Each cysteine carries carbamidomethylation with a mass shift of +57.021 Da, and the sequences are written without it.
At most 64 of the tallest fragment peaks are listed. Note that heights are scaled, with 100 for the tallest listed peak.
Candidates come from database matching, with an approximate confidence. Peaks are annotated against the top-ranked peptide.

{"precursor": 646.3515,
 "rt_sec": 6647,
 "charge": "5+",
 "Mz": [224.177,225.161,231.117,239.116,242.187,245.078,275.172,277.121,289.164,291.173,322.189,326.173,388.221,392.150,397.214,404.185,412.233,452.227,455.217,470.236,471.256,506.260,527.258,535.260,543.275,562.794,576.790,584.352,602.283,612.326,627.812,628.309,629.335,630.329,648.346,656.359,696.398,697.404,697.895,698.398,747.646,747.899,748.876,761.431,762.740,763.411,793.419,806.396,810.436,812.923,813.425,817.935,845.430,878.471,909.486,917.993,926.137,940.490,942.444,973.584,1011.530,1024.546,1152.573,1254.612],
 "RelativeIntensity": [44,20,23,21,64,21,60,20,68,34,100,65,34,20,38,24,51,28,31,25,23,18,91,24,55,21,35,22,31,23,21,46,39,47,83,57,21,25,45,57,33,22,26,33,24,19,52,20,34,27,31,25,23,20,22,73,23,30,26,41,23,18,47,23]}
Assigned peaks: 275.172 is y3 +AGK | 412.233 is y4 +H | 543.275 is y5 +M | 656.359 is y6 +L | 793.419 is y7 +H | 397.214 is y7^2 | 940.490 is y8 +F | 1011.530 is y9 +A | 506.260 is y9^2 | 1254.612 is y11 +NE | 627.812 is y11^2 | 748.876 is y13^2 +EI | 812.923 is y14^2 +K | 917.993 is y16^2 +PL | 612.326 is y16^3 | 1024.546 is y18^2 +NV | 762.740 is y20^3 +TH | 926.137 is y24^3 | 242.187 is b2 +KL | 696.398 is b6 | 763.411 is b20^3 | 909.486 is y16-NH3^2 | 224.177 is b2-H2O | 225.161 is b2-NH3 | 326.173 is PLD internal | 392.150 is DEF internal | 452.227 is VTHN internal | 455.217 is PLDE internal | 602.283 is PLDEF internal | 813.425 is y14^2 13C
Candidate: KLPLDEFVTHNVPLKEINEAFHLMHAGK (99%)
Precursor mass error: +7.7 ppm; Matched intensity: 45%; Cleavages seen: 16 of 27

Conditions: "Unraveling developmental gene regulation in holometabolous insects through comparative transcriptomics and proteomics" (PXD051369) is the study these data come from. Species: Bombyx mori. Sample details: material: whole animal; time: egg, freshly laid (white); stage: egg. Proteins were proteolysed with trypsin. Instrument: Orbitrap Exploris 480; fragmentation: HCD.